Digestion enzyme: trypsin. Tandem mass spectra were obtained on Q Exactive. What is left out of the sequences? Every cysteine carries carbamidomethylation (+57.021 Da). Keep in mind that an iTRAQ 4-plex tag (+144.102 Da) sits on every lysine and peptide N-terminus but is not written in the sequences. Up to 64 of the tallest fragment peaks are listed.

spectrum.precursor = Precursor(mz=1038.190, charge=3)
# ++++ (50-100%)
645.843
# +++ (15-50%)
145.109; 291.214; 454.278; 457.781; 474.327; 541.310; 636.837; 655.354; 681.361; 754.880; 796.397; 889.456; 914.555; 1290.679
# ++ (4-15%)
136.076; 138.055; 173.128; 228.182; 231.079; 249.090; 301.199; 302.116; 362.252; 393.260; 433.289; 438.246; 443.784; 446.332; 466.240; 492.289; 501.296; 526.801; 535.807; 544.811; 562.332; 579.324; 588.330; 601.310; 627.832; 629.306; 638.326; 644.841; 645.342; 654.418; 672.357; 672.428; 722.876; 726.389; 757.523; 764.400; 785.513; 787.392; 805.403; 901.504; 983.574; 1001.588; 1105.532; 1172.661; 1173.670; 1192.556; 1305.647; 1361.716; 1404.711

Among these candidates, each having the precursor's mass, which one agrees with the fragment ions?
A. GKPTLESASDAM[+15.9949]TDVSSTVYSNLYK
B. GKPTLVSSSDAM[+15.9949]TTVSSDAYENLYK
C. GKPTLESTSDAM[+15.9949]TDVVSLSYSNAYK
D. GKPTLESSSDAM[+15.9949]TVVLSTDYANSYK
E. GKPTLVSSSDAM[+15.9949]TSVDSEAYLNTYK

Answer: D

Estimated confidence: 99%
Peak assignments:
  291.214 y1 +K
  454.278 y2 +Y
  541.310 y3 +S
  655.354 y4 +N
  726.389 y5 +A
  889.456 y6 +Y
  1105.532 y8 +TD
  1192.556 y9 +S
  1305.647 y10 +L
  1404.711 y11 +V
  474.327 b2 +GK
  672.428 b4 +PT
  785.513 b5 +L
  393.260 b5++
  914.555 b6 +E
  457.781 b6++
  1001.588 b7 +S
  501.296 b7++
  544.811 b8++ +S
  588.330 b9++ +S
  1290.679 b10 +D
  645.843 b10++
  1361.716 b11 +A
  681.361 b11++
  754.880 b12++ +M[+15.9949]
  805.403 b13++ +T
  638.326 y4-NH3
  654.418 b4-H2O
  983.574 b7-H2O
  492.289 b7-H2O++
  535.807 b8-H2O++
  579.324 b9-H2O++
  636.837 b10-H2O++
  672.357 b11-H2O++
  796.397 b13-H2O++
  446.332 a2
  757.523 a5
  231.079 internal M[+15.9949]T-H2O
  249.090 internal M[+15.9949]T
  136.076 imm(Y)
  145.109 whole tag